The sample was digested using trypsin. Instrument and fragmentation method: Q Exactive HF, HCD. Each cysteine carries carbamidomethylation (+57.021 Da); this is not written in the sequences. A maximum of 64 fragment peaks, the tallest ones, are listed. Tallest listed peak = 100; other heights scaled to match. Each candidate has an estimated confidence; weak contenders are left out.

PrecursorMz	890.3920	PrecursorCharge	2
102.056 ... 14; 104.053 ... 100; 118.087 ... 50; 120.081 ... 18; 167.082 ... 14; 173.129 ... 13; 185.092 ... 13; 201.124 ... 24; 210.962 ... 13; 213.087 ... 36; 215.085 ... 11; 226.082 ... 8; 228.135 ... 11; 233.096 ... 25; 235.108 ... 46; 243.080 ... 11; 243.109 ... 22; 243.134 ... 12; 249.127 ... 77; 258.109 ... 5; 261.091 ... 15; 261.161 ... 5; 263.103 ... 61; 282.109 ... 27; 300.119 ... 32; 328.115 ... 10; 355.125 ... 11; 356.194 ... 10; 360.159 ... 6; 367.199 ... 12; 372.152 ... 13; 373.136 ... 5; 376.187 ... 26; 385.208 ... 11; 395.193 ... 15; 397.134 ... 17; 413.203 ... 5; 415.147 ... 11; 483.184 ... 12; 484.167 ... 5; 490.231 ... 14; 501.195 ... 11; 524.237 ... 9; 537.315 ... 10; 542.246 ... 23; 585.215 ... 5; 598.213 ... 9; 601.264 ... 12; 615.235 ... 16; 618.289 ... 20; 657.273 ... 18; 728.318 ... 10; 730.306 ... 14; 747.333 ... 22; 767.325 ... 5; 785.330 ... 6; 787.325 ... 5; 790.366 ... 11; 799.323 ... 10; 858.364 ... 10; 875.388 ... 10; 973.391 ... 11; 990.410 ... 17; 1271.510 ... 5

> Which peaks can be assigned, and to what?
y1 at 118.09, y2 at 249.13, y7 at 790.37, b2 at 263.10, b3 at 376.19, b4 at 490.23, b5 at 618.29, b6 at 747.33, b8 at 875.39, b9 at 990.41, y3-H2O at 360.16, b5-NH3 at 601.26, b6-NH3 at 730.31, b7-NH3 at 787.33, b8-NH3 at 858.36, b9-NH3 at 973.39, b12-H2O at 1271.51, a2 at 235.11, int(SI-CO) at 173.13, int(DP-CO) at 185.09, int(SI) at 201.12, int(DP) at 213.09, int(LN) at 228.14, int(EM-CO) at 233.10, int(EM-H2O) at 243.08, int(NQ) at 243.11, int(IE) at 243.13, int(QE) at 258.11, int(EM) at 261.09, int(FL) at 261.16, int(PDS-H2O) at 282.11, int(PDS) at 300.12, int(DPD) at 328.12, int(LNQ) at 356.19, int(NQE) at 372.15, int(EGAD) at 373.14, int(PDSI) at 413.20, int(DPDS) at 415.15, int(PDSIE) at 542.25, E immonium at 102.06, M immonium at 104.05, F immonium at 120.08

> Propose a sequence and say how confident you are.
DFLNQEGADPDSIEMV
Est. probability: 0.99
Could also be: none

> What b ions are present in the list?
b2, b3, b4, b5, b6, b8 and b9.

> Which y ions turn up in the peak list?
y1, y2 and y7.